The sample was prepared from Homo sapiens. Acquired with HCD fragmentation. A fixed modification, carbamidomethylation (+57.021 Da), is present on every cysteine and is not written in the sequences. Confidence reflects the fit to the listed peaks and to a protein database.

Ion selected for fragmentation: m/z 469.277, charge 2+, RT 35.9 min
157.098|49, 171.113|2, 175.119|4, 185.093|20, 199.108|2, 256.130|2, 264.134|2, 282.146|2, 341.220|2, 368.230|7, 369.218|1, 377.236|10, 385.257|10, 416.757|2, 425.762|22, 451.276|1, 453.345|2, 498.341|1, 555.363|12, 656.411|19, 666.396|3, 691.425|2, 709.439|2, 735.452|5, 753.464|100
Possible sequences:
1. SPPTGIPLR (99%)
PTMs: none | Elemental formula: C42H72N12O12 | Bond coverage: 7 of 8 | Protein match: ATPase PAAT (PAAT, Q9H8K7) | Position in protein: 424-432
Peak assignments: 157.098: a2; 171.113: int GI; 175.119: y1; 185.093: b2; 199.108: int PT; 256.130: int PTG; 264.134: b3-H2O; 282.146: b3; 368.230: y3-NH3; 377.236: y7^2+; 385.257: y3; 416.757: y8-H2O^2+; 425.762: y8^2+; 498.341: y4; 555.363: y5; 656.411: y6; 735.452: y7-H2O; 753.464: y7